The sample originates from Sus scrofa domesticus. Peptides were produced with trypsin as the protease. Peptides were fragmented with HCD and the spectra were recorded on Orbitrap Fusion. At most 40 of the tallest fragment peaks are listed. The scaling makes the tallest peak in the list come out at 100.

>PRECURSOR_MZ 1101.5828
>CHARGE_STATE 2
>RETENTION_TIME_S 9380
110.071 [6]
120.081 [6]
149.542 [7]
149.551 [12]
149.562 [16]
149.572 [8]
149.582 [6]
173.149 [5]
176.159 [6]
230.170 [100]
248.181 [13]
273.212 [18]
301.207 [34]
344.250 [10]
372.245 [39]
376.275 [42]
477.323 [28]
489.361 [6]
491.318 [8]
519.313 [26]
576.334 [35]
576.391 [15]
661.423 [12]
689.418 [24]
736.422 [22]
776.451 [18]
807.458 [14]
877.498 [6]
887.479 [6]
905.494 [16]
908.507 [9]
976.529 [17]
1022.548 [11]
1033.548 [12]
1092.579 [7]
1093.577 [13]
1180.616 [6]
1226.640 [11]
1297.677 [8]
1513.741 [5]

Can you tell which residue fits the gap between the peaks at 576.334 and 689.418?
The interval measures 113.084 and matches leucine or isoleucine (L/I), residue mass 113.084.

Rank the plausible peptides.
(tmt)-AAFGLSEAGFNTAC(cam)VTK(tmt) 99%

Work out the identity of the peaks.
120.08 (imm(F)), 230.17 (cleaved tag), 273.21 (a1), 301.21 (b1), 344.25 (a2), 372.25 (b2), 376.28 (y1), 477.32 (y2), 491.32 (a3), 519.31 (b3), 576.33 (b4), 576.39 (y3), 661.42 (a5), 689.42 (b5), 736.42 (y4), 776.45 (b6), 807.46 (y5), 877.50 (a7), 887.48 (b7-18), 905.49 (b7), 908.51 (y6), 976.53 (b8), 1022.55 (y7), 1033.55 (b9), 1092.58 (parent-18^2), 1180.62 (b10), 1226.64 (y9), 1297.68 (y10), 1513.74 (y12)

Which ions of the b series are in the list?
b1, b2, b3, b4, b5, b6, b7, b8, b9 and b10.

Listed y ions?
y1, y2, y3, y4, y5, y6, y7, y9, y10 and y12.

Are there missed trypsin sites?
No site was missed.

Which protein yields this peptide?
Succinate dehydrogenase [ubiquinone] flavoprotein subunit, mitochondrial (SDHA, Q0QF01), residues 76 to 92; number of other genes with the same peptide: 6.